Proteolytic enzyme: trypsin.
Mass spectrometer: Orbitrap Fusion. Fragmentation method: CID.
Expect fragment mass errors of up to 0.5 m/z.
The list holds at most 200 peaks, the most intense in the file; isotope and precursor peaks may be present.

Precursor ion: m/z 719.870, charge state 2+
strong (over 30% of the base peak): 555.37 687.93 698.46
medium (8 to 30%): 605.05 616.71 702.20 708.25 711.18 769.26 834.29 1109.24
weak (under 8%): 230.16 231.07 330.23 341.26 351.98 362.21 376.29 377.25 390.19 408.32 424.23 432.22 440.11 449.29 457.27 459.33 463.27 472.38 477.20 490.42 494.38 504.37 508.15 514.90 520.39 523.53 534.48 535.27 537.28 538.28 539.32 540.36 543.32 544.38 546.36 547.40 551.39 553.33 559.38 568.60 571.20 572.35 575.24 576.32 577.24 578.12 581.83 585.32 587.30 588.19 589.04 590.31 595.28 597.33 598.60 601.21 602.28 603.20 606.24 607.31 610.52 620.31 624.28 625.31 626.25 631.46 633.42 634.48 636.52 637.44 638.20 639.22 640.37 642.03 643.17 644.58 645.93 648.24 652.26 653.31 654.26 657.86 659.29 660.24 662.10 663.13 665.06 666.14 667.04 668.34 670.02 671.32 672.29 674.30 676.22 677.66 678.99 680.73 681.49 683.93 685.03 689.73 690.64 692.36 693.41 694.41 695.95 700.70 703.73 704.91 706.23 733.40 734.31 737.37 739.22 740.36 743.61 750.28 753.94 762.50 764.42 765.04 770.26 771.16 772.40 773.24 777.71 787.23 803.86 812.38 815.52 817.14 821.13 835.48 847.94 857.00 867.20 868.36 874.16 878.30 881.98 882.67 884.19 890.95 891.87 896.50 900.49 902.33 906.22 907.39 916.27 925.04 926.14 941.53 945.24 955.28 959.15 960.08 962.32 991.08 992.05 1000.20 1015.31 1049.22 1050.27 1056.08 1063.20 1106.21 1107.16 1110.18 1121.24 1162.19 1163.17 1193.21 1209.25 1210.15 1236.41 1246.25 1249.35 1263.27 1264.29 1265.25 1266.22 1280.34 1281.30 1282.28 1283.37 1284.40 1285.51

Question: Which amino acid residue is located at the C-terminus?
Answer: Arginine, symbol R.

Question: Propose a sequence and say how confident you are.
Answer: (tmt)-C(cam)SQPLSGFSAR (almost certain)

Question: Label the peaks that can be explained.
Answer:
| m/z | ion |
|---|---|
| 362.21 | a1 |
| 390.19 | b1 |
| 477.20 | b2 |
| 537.28 | y5 |
| 538.28 | y5 isotope |
| 577.24 | a3 |
| 587.30 | b3-H2O |
| 588.19 | b3-H2O isotope |
| 605.05 | b3 |
| 624.28 | y6 |
| 625.31 | y6 isotope |
| 674.30 | a4 |
| 702.20 | b4 |
| 834.29 | y8 |
| 835.48 | y8 isotope |
| 902.33 | b6 |
| 962.32 | y9 |

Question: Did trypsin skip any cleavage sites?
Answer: None were missed.

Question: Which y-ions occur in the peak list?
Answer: y5, y6, y8 and y9.

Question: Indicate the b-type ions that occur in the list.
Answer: b1, b2, b3, b4 and b6.